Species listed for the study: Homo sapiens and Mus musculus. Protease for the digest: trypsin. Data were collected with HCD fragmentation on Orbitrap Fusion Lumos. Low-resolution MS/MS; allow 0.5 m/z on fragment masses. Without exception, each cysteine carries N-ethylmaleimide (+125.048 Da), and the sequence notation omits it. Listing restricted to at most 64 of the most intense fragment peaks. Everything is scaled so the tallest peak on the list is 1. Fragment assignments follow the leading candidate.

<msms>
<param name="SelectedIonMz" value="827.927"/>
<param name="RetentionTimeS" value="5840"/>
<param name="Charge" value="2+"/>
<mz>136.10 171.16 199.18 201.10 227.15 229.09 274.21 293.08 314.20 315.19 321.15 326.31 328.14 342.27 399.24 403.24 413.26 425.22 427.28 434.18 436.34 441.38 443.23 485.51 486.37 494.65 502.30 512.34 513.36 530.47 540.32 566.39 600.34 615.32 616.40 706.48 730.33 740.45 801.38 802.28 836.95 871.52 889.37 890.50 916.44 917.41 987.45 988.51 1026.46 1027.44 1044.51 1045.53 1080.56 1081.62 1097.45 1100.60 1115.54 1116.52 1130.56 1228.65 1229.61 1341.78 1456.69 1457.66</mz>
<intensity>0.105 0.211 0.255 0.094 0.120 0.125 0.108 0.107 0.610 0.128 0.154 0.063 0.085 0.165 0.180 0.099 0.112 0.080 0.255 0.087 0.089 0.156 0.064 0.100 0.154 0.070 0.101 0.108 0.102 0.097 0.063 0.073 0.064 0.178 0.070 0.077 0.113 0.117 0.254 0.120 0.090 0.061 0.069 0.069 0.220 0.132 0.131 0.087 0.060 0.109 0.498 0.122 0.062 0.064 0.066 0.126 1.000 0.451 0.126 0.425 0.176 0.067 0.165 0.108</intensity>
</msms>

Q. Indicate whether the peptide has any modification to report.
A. Modifications to report: none.

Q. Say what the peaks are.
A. 171.16 -> a2, 199.18 -> b2, 314.20 -> b3, 399.24 -> a4, 403.24 -> y2, 427.28 -> b4, 502.30 -> y3, 512.34 -> a5, 540.32 -> b5, 615.32 -> y4, 616.40 -> y4 iso1, 730.33 -> y5, 801.38 -> y6, 802.28 -> y6 iso1, 916.44 -> y7, 917.41 -> y7 iso1, 1026.46 -> y8-H2O, 1027.44 -> y8-NH3, 1044.51 -> y8, 1045.53 -> y8 iso1, 1097.45 -> y9-H2O, 1115.54 -> y9, 1116.52 -> y9 iso1, 1228.65 -> y10, 1229.61 -> y10 iso1, 1341.78 -> y11, 1456.69 -> y12, 1457.66 -> y12 iso1

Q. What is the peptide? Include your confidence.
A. VVDLLAQDADIVCR, confident

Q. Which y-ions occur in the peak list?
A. y2, y3, y4, y5, y6, y7, y8, y9, y10, y11 and y12.

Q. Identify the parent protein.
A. Adenylosuccinate synthetase isozyme 2 (ADSS2, P30520, Homo sapiens), residues 46 to 59 (not unique: other genes encoding it, 1).

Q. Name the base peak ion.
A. Peak m/z 1115.54 -> y9: the last 9 residues (AQDADIVCR), charge 1+.

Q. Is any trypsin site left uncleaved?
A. Missed sites: 0.